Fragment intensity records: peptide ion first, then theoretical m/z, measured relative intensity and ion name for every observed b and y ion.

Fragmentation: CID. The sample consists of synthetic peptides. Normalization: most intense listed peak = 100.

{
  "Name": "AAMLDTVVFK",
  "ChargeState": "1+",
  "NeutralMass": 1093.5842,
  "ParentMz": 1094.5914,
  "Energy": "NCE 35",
  "mz_array": [387.206, 393.250, 492.318, 502.233, 593.366, 603.281, 702.349, 708.393, 801.417, 821.477, 948.486, 952.517, 1023.554],
  "intensity_array": [12, 38, 27, 36, 100, 40, 99, 35, 69, 21, 30, 23, 2],
  "assignment": ["b4", "y3", "y4", "b5", "y5", "b6", "b7", "y6", "b8", "y7", "b9", "y8", "y9"]
}

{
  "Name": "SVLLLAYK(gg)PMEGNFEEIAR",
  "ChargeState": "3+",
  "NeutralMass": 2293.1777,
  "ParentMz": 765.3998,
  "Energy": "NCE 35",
  "mz_array": [300.192, 359.240, 382.701, 413.276, 439.722, 468.233, 488.283, 501.803, 526.360, 532.754, 597.397, 598.274, 615.849, 617.325, 646.801, 680.371, 708.881, 839.437, 849.401, 878.437, 884.920, 903.958, 935.458, 941.462, 968.480, 998.004, 1002.598, 1025.022, 1054.546, 1060.540, 1064.501, 1195.541, 1230.692, 1292.594],
  "intensity_array": [9, 3, 1, 10, 1, 1, 5, 1, 11, 2, 16, 5, 1, 8, 70, 5, 5, 5, 100, 3, 55, 2, 9, 42, 2, 14, 29, 2, 27, 2, 3, 2, 1, 8],
  "assignment": ["b3", "y3", "y6 2+", "b4", "y7 2+", "y8 2+", "y4", "b8 2+", "b5", "y9 2+", "b6", "y10 2+", "b10 2+", "y5", "y11 2+", "b11 2+", "b12 2+", "b14 2+", "y13 2+", "y7", "y14 2+", "b15 2+", "y8", "y15 2+", "b16 2+", "y16 2+", "b8", "b17 2+", "y17 2+", "b18 2+", "y9", "y10", "b10", "y11"]
}

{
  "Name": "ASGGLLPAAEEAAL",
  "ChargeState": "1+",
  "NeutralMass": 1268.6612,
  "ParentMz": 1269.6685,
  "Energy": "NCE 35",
  "mz_array": [499.287, 596.340, 667.377, 738.414, 771.388, 867.457, 884.472, 996.500, 997.556, 1054.578, 1067.537, 1111.599, 1138.574],
  "intensity_array": [2, 2, 8, 9, 70, 13, 12, 26, 2, 2, 54, 10, 100],
  "assignment": ["b6", "b7", "b8", "b9", "y8", "b10", "y9", "b11", "y10", "y11", "b12", "y12", "b13"]
}

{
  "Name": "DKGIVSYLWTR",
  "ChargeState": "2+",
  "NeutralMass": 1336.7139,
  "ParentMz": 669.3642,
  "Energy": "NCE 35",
  "mz_array": [244.129, 276.167, 301.151, 369.700, 382.203, 413.216, 414.235, 462.246, 513.303, 519.293, 531.785, 547.803, 575.330, 582.308, 600.335, 611.851, 738.393, 763.398, 825.425, 876.483, 924.494, 1037.578, 1062.562, 1094.599, 1163.609],
  "intensity_array": [5, 3, 4, 3, 2, 1, 15, 12, 16, 1, 2, 2, 14, 5, 7, 38, 17, 6, 71, 7, 100, 12, 3, 54, 3],
  "assignment": ["b2", "y2", "b3", "y5 2+", "b7 2+", "y6 2+", "b4", "y3", "b5", "y8 2+", "b9 2+", "y9 2+", "y4", "b10 2+", "b6", "y10 2+", "y5", "b7", "y6", "b8", "y7", "y8", "b9", "y9", "b10"]
}

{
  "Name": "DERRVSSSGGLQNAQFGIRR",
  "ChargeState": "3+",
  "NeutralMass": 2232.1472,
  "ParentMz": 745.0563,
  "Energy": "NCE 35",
  "mz_array": [630.352, 648.394, 658.863, 693.840, 729.358, 789.411, 793.388, 838.945, 917.444, 951.974, 1030.025, 1031.486],
  "intensity_array": [5, 5, 16, 84, 26, 11, 5, 11, 32, 11, 100, 37],
  "assignment": ["y11 2+", "y5", "y12 2+", "b13 2+", "b14 2+", "y15 2+", "b15 2+", "y16 2+", "b8", "b18 2+", "b19 2+", "b10"]
}

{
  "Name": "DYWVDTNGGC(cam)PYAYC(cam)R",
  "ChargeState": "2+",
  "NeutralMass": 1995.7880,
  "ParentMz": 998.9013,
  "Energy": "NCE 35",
  "mz_array": [335.150, 465.177, 498.213, 564.245, 569.250, 679.272, 732.313, 766.816, 780.320, 829.366, 859.856, 894.363, 941.388, 951.384, 989.397, 1008.406, 1046.418, 1103.440, 1168.436, 1217.483, 1318.530, 1428.552, 1433.557, 1499.590, 1532.626, 1662.653, 1822.684],
  "intensity_array": [11, 17, 30, 13, 38, 6, 2, 5, 10, 100, 49, 7, 3, 7, 18, 4, 15, 29, 37, 15, 15, 17, 36, 17, 9, 13, 4],
  "assignment": ["y2", "b3", "y3", "b4", "y4", "b5", "y5", "y13 2+", "b6", "y6", "y14 2+", "b7", "y15 2+", "b8", "y7", "b9", "y8", "y9", "b10", "y10", "y11", "b12", "y12", "b13", "y13", "b14", "b15"]
}

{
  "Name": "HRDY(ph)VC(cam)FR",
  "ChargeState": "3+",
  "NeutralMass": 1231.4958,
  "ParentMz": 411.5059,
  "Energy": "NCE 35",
  "mz_array": [147.587, 175.119, 205.101, 241.613, 291.147, 294.167, 322.187, 326.616, 376.150, 456.165, 470.175, 482.218, 529.699, 548.226, 581.286, 652.224, 751.292, 824.316, 939.343],
  "intensity_array": [11, 11, 22, 13, 3, 10, 35, 90, 23, 15, 6, 100, 6, 35, 19, 28, 10, 8, 3],
  "assignment": ["b2 2+", "y1", "b3 2+", "y3 2+", "y4 2+", "b2", "y2", "b4 2+", "b5 2+", "b6 2+", "y6 2+", "y3", "b7 2+", "y7 2+", "y4", "b4", "b5", "y5", "y6"]
}

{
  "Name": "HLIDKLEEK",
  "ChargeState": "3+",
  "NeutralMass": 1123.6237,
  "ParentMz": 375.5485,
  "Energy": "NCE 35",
  "mz_array": [147.113, 240.134, 251.150, 259.645, 276.155, 304.182, 323.692, 360.724, 364.234, 381.206, 405.198, 425.245, 437.748, 479.261, 489.766, 494.290, 518.282, 607.356, 646.377, 720.440, 761.404, 849.483],
  "intensity_array": [38, 17, 99, 62, 59, 8, 74, 36, 43, 3, 49, 42, 69, 100, 50, 61, 91, 39, 9, 3, 14, 1],
  "assignment": ["y1", "b4 2+", "b2", "y4 2+", "y2", "b5 2+", "y5 2+", "b6 2+", "b3", "y6 2+", "y3", "b7 2+", "y7 2+", "b4", "b8 2+", "y8 2+", "y4", "b5", "y5", "b6", "y6", "b7"]
}